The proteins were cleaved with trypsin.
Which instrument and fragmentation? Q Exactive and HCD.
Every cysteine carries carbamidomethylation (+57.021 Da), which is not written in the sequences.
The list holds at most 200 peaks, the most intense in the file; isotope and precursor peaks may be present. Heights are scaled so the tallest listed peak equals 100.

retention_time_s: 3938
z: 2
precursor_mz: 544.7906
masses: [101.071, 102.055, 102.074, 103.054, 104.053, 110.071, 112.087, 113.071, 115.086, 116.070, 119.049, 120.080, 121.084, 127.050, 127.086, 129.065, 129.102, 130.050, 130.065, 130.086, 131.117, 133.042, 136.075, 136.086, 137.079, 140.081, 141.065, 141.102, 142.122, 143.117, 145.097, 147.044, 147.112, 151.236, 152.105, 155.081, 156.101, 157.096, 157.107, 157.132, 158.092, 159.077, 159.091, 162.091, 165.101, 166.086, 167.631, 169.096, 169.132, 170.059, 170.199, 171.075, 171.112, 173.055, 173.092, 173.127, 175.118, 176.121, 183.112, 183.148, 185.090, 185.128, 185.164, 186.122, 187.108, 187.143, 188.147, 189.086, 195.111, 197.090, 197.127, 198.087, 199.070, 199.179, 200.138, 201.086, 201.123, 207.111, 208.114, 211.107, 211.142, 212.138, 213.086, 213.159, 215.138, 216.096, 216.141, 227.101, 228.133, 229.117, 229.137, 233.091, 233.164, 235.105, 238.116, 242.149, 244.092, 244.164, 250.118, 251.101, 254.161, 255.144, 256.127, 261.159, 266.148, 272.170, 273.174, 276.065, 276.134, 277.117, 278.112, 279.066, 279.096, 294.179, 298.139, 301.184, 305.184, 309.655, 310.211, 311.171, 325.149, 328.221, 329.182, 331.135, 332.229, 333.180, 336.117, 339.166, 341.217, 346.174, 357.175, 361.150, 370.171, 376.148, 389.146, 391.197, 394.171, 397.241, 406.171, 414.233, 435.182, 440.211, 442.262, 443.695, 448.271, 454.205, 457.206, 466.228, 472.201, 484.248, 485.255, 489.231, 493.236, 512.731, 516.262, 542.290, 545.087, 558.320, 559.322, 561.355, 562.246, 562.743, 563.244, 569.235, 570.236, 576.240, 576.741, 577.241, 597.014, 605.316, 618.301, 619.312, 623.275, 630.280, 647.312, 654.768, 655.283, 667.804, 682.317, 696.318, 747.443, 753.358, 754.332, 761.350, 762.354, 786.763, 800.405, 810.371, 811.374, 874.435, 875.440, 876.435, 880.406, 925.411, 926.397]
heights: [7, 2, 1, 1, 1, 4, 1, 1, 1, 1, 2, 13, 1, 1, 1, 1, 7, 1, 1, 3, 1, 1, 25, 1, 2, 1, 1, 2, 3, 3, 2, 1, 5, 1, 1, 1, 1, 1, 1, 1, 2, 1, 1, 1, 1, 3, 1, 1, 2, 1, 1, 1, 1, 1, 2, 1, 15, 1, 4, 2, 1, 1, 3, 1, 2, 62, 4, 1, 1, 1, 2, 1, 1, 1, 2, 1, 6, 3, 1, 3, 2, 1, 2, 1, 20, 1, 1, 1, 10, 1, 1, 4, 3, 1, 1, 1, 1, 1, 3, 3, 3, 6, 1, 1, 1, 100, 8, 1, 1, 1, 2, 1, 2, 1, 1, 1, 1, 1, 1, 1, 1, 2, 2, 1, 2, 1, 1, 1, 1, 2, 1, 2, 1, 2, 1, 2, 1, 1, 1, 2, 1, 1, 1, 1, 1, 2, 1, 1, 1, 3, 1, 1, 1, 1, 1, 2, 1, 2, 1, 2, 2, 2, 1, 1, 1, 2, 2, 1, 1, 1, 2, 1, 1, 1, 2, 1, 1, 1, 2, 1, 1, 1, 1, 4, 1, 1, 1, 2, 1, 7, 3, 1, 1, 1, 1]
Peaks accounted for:
| m/z | ion |
|---|---|
| 112.09 | Imm-R-NH3 |
| 136.08 | Imm-Y |
| 137.08 | Imm-Y iso1 |
| 157.11 | y1-H2O |
| 158.09 | y1-NH3 |
| 175.12 | y1 |
| 176.12 | y1 iso1 |
| 185.09 | internal PD-CO |
| 187.14 | a2 |
| 188.15 | a2 iso1 |
| 197.13 | b2-H2O |
| 200.14 | internal LN-CO |
| 213.09 | internal PD |
| 215.14 | b2 |
| 216.14 | b2 iso1 |
| 228.13 | internal LN |
| 229.14 | internal LN iso1 |
| 250.12 | internal NY-CO |
| 254.16 | y2-H2O |
| 255.14 | y2-NH3 |
| 272.17 | y2 |
| 273.17 | y2 iso1 |
| 278.11 | internal NY |
| 310.21 | b3-H2O |
| 328.22 | b3 |
| 341.22 | internal ILN |
| 370.17 | y3-NH3 |
| 376.15 | internal YPD |
| 391.20 | internal LNY |
| 442.26 | b4 |
| 484.25 | y4 |
| 485.26 | y4 iso1 |
| 630.28 | y5-NH3 |
| 647.31 | y5 |
| 761.35 | y6 |
| 762.35 | y6 iso1 |
| 874.44 | y7 |
| 875.44 | y7 iso1 |
Peptide call: TILNYPDPR (almost certain, 99%)
Elemental formula: C49H77N13O15; Theoretical neutral mass: 1087.5662 Da; Mass error: +0.4 ppm; Bond coverage: 6 of 8; Measured neutral mass: 1087.567 Da